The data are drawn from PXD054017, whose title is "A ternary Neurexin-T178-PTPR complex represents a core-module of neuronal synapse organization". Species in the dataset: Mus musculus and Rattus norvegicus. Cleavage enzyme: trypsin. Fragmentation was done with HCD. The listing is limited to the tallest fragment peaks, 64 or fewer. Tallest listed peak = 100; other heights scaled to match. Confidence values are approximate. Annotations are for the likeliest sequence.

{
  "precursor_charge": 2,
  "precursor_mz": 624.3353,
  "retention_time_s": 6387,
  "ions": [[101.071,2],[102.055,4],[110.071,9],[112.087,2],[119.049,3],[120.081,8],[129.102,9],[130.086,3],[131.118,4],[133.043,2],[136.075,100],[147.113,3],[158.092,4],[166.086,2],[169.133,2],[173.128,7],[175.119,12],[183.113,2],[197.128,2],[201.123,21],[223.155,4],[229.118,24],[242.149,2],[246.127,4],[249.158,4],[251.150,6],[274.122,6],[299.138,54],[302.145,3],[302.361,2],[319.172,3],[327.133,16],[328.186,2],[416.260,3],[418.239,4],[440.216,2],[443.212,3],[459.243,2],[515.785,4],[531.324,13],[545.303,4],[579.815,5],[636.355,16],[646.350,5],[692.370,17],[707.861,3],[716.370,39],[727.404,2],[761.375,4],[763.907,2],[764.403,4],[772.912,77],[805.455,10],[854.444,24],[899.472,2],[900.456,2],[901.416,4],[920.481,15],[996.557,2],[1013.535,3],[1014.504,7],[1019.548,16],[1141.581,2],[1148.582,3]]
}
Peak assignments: 175.119 [y1] | 416.260 [y3] | 545.303 [y4] | 692.370 [y5] | 805.455 [y6] | 920.481 [y7] | 1019.548 [y8] | 1148.582 [y9] | 229.118 [b2] | 328.186 [b3] | 443.212 [b4] | 158.092 [y1-NH3] | 201.123 [a2] | 101.071 [immonium Q] | 102.055 [immonium E] | 112.087 [immonium R-NH3] | 120.081 [immonium F]
Possible sequences:
1. VEVDIFELQR (confidence 99%)
PTMs: none; Formula: C56H90N14O18; Theoretical neutral mass: 1246.6558 Da; Backbone bonds with an ion: 8 of 9; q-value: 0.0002; Precursor neutral mass: 1246.656 Da; Order taken from the database: L8-Q9